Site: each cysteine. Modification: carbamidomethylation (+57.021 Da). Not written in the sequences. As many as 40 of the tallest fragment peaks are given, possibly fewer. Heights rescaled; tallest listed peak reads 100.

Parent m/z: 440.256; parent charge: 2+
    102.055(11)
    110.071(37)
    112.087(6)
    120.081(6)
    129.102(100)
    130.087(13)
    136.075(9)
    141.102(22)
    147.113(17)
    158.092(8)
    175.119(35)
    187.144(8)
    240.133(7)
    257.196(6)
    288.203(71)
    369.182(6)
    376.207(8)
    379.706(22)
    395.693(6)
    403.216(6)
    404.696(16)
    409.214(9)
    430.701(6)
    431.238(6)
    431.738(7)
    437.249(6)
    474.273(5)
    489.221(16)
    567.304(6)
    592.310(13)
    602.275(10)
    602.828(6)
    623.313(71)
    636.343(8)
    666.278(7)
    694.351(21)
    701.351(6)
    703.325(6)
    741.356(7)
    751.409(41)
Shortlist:
  KKGYDLR	95%
Elemental formula: C39H66N12O11; Theoretical neutral mass: 878.4974 Da; Intensity explained: 41%; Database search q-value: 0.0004
Explained peaks: y1 175.119, y2 288.203, y5 623.313, y6 751.409, y6++ 376.207, b2 257.196, b5 592.310, y1-NH3 158.092, prec-NH3++ 431.738, imm. R-NH3 112.087, imm. Y 136.075

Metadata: Sample origin: Mus musculus. Sample conditions: genotype: wild type; material: skeletal muscle; extract: integral membrane fraction (carbonate-extracted); time: adult. enzyme=trypsin.